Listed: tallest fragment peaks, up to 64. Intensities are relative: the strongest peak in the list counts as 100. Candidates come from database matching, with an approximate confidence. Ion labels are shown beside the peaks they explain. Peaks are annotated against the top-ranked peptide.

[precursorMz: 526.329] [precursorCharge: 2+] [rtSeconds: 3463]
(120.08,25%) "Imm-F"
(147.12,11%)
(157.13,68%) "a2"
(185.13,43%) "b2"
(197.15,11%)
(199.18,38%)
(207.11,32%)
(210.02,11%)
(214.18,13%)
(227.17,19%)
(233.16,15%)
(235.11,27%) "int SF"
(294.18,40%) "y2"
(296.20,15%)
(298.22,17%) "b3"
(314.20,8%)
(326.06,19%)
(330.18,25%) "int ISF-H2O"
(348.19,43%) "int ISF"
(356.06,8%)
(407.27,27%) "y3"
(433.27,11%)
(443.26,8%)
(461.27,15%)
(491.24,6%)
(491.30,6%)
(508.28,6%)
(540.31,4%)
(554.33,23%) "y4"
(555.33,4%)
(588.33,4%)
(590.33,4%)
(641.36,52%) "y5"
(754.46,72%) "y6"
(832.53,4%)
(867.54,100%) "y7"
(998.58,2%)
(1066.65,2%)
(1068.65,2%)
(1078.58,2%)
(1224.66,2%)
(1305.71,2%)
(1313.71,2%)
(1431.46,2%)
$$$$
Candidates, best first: {"ALLISFLFK": "secure, 99%"}
Calculated mass: 1050.6478 Da
Matched intensity: 66%
Cleavages seen: 6 of 8
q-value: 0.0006
Residues whose order the peaks leave open: A1-L2, F8-K9

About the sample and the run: The specimen is from Oryctolagus cuniculus. Sample conditions: strain: paternal line R; material: seminal plasma; extract: 1D SDS-PAGE gel slices, in-gel trypsin digest. enzyme=trypsin. Instrument: TripleTOF 5600.